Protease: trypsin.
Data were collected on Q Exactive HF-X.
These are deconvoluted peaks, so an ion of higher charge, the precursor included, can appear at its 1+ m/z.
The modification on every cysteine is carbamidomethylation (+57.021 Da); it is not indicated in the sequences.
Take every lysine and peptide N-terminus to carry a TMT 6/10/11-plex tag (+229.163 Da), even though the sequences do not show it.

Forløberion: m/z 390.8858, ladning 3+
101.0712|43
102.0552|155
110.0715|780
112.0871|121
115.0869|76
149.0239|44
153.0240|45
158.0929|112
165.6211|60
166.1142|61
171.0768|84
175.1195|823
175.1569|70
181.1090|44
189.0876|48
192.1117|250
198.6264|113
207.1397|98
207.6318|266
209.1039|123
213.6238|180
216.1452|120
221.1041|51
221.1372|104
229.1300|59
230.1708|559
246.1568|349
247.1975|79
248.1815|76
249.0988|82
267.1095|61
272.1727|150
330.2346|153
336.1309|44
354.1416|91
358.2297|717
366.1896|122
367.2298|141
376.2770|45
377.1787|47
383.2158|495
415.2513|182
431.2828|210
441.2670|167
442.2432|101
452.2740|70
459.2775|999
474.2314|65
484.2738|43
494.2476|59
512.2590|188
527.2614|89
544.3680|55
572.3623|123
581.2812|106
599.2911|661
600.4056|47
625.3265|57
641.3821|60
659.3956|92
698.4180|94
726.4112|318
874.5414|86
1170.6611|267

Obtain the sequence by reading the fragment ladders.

From precursor m/z 390.8858 and charge 3+, the neutral mass comes to 1169.636 Da.

y ions in order from the C-terminus, measured from water plus a proton (19.018):
y1 175.1195: +156.1017 = R
y2 246.1568: +71.0373 = A
y3 383.2158: +137.0590 = H
y4 512.2590: +129.0432 = E
y5 599.2911: +87.0321 = S
MH+ exceeds the last y ion by 571.35, corresponding to a gap consistent with R + W, after taking off the terminal +229.16

b series from the N-terminal end, starting value H+ (1.007):
b1 358.2297: +357.2224 = Q with the terminal +229.16
b2 459.2775: +101.0478 = T
b3 572.3623: +113.0848 = L/I
b4 659.3956: +87.0333 = S

QTLSEHAR is the matched peptide, and its calculated mass is 1169.636 Da. Caveat: nothing in these steps tells L from I.

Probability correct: 99%
Assignments:
mz,ion
101.07,Imm-Q
102.06,Imm-E
110.07,Imm-H
112.09,Imm-R-NH3
158.09,y(1)-NH3
175.12,y(1)
181.11,internal HA-CO
192.11,y(3)^2
209.10,internal HA
229.13,y(2)-NH3
230.17,whole tag
246.16,y(2)
249.10,internal EH-H2O
267.11,internal EH
330.23,a(1)
336.13,internal SEH-H2O
354.14,internal SEH
358.23,b(1)
366.19,y(3)-NH3
383.22,y(3)
431.28,a(2)
441.27,b(2)-H2O
459.28,b(2)
494.25,y(4)-H2O
512.26,y(4)
544.37,a(3)
572.36,b(3)
581.28,y(5)-H2O
599.29,y(5)
641.38,b(4)-H2O
659.40,b(4)